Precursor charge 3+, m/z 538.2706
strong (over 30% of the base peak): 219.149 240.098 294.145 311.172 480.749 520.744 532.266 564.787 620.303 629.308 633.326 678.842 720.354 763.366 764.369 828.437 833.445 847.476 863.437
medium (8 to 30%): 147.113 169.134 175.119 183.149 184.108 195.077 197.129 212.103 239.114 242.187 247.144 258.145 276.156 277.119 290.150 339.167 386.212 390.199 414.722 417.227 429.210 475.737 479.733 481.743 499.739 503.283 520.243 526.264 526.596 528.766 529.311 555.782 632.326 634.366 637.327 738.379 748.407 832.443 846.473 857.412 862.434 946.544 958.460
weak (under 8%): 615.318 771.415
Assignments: 175.119: y1 +R; 633.326: y5; 720.354: y6 +S; 857.412: y7 +H; 429.210: y7 2+; 958.460: y8 +T; 479.733: y8 2+; 564.787: y10 2+ +GL; 629.308: y11 2+ +E; 678.842: y12 2+ +V; 555.782: y10-H2O 2+; 620.303: y11-H2O 2+; 239.114: b2-H2O; 240.098: b2-NH3; 339.167: b3-NH3; 637.327: b6-H2O; 738.379: b7-H2O; 481.743: b9-H2O 2+; 532.266: precursor-H2O 3+
Putative peptide: QQVEGLTHSLESER (confidence 99%)
PTMs: none; Calculated monoisotopic mass: 1611.7853 Da; Mass error: +2.9 ppm; Explained intensity: 35%; Observed mass: 1611.790 Da; Stretches of unproven order: G5-L6, L10-E13
Likely co-fragmented peptide: NPVMELNEK (2+), giving 147.113: y1; 212.103: b2; 276.156: y2; 311.172: b3; 390.199: y3; 503.283: y4; 632.326: y5; 763.366: y6; 862.434: y7

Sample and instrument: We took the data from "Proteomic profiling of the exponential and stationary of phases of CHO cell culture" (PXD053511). Material from Cricetulus griseus was analysed. Experimental condition: strain: CHO-K1GS (non-antibody producing); material: cell pellet; medium: CD FortiCHO with 4 mM L-glutamine; treatment: cycloheximide before harvest; dose: 100 µg/ml for 5 min; time: 96 h (exponential phase). The peptides result from digestion with trypsin. Which instrument and fragmentation? Orbitrap Eclipse and HCD.